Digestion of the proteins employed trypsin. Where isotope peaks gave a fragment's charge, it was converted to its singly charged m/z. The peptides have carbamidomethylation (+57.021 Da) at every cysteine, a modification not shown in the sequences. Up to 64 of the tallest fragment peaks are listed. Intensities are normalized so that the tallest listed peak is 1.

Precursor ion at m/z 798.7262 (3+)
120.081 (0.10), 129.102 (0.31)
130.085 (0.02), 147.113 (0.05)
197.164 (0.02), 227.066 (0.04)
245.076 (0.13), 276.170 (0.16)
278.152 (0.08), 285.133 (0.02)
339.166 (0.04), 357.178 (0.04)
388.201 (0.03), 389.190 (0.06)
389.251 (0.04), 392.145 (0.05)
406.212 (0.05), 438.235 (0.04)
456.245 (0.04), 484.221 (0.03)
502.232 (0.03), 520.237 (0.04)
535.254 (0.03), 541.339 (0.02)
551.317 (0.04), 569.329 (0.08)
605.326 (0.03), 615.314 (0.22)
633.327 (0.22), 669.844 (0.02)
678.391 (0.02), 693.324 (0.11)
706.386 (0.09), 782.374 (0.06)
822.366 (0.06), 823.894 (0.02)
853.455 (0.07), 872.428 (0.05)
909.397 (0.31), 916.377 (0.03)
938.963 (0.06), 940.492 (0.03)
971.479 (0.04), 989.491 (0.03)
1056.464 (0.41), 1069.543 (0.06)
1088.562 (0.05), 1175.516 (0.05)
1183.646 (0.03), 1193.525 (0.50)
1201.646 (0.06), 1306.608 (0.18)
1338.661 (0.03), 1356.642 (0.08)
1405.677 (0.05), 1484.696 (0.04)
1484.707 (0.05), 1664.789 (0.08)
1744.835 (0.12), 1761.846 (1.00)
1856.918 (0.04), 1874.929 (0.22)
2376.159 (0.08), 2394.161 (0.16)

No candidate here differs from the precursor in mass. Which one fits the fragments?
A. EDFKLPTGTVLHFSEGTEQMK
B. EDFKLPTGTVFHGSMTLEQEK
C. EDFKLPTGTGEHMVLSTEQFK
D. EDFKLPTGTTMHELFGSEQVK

Option A.

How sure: 0.99
Ion assignments: {"y1+": 147.11, "y2+": 278.15, "y3+": 406.21, "y4+": 535.25, "y6+": 693.32, "y7+": 822.37, "y8+": 909.40, "y9+": 1056.46, "y10+": 1193.53, "y11+": 1306.61, "y12+": 1405.68, "y14++": 782.37, "y15+": 1664.79, "y16+": 1761.85, "y17+": 1874.93, "b2+": 245.08, "b3+": 392.15, "b4+": 520.24, "b5+": 633.33, "b9+": 989.49, "b10+": 1088.56, "b11+": 1201.65, "y1-H2O+": 129.10, "y1-NH3+": 130.09, "y3-H2O+": 388.20, "y10-H2O+": 1175.52, "y15-H2O++": 823.89, "y16-H2O++": 872.43, "y17-H2O+": 1856.92, "b2-H2O+": 227.07, "b4-H2O+": 502.23, "b5-H2O+": 615.31, "b6-NH3++": 357.18, "b9-H2O+": 971.48, "a5+": 605.33, "precursor+": 2394.16, "internal-FK": 276.17, "internal-HF": 285.13, "internal-PTGTV": 456.25, "internal-PTGTVL": 569.33, "imm. F": 120.08}